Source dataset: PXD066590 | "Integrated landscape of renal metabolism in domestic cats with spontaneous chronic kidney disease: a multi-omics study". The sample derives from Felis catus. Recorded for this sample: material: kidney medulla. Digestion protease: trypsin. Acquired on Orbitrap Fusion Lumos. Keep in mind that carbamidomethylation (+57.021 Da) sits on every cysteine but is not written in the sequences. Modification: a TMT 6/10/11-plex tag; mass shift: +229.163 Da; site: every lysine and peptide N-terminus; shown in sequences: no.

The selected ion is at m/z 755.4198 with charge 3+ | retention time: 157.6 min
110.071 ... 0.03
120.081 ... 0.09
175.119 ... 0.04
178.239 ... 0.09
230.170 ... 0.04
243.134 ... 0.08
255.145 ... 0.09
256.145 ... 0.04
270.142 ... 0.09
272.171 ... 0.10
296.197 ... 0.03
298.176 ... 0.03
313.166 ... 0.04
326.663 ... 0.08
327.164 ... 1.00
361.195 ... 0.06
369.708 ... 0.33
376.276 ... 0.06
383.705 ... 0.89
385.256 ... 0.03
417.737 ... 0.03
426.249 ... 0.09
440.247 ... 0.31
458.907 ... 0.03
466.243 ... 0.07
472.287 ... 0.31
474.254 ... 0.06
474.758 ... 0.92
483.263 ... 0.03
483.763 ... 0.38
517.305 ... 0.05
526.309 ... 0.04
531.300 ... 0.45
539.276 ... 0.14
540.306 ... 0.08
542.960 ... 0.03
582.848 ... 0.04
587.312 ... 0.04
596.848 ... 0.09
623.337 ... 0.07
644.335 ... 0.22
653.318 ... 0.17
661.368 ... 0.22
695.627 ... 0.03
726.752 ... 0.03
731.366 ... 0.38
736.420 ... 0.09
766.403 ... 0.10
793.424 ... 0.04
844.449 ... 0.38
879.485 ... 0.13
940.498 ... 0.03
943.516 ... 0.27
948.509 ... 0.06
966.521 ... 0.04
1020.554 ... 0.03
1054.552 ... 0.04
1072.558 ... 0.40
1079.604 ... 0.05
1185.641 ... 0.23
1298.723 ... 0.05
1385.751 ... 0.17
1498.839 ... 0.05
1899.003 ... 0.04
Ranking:
1. DGHNLISLLEVLSGDSLPR [firm]
Bonds covered: 16 of 18
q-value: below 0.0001
From protein: Plectin (PYGM, A0ABI7VTX6)
Position in protein: 461-479
Residues the ladder does not order: D1-H3
Interpreted peaks:
110.071  H immonium
175.119  y1+
230.170  cleaved tag
243.134  int(LE)
255.145  y2-NH3+
270.142  b3++
272.171  y2+
298.176  int(SLP)
327.164  b4++
383.705  b5++
385.256  y3+
440.247  b6++
472.287  y4+
474.758  b7-H2O++
483.763  b7++
531.300  b8-H2O++
539.276  b3+
540.306  b8++
587.312  y5+
596.848  b9++
644.335  y6+
653.318  b4+
661.368  b10++
731.366  y7+
766.403  b5+
844.449  y8+
879.485  b6+
940.498  b16++
943.516  y9+
948.509  b7-H2O+
966.521  b7+
1054.552  y10-H2O+
1072.558  y10+
1079.604  b8+
1185.641  y11+
1298.723  y12+
1385.751  y13+
1498.839  y14+